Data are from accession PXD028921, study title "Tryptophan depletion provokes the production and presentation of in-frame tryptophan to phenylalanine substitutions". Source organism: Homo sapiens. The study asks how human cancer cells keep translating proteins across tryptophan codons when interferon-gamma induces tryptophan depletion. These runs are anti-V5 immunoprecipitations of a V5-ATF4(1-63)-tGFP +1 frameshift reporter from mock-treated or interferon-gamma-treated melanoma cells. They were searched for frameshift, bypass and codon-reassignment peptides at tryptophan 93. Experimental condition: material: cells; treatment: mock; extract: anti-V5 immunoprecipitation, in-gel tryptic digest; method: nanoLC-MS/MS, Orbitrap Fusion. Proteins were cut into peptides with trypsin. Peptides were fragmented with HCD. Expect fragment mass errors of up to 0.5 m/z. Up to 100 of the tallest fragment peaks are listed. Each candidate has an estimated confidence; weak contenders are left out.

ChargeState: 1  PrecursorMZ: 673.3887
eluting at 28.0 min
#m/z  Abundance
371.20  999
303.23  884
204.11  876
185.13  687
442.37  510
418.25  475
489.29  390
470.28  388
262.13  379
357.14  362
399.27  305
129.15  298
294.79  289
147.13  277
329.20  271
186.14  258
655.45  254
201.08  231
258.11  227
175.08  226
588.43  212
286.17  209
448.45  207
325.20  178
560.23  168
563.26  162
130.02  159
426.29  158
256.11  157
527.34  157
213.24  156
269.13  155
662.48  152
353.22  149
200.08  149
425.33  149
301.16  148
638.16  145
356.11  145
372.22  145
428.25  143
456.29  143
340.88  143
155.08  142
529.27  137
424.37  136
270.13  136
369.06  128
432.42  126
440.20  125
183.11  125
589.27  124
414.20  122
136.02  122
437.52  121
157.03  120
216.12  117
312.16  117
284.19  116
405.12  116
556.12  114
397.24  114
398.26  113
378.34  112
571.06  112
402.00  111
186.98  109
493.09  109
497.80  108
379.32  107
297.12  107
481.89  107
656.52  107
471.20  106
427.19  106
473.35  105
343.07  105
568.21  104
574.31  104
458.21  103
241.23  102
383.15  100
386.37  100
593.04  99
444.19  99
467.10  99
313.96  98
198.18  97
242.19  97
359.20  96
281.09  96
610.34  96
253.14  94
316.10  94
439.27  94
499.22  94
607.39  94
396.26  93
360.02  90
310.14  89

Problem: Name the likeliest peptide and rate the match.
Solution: LAADVGK, confident, 99%

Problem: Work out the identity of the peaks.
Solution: 371.20 b_4, 303.23 y_3, 204.11 y_2, 185.13 b_2, 442.37 a_5, 418.25 y_4, 489.29 y_5, 470.28 b_5, 129.15 y_1-H2O, 147.13 y_1, 527.34 b_6, 353.22 b_4-H2O, 372.22 b_4 isotope, 471.20 b_5 isotope

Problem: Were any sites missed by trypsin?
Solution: None.

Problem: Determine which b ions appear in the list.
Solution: b2, b4, b5 and b6.

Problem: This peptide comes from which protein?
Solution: ADP/ATP translocase 1 (SLC25A4, P12235), residues 141 to 147; it is shared, with other genes numbering 2.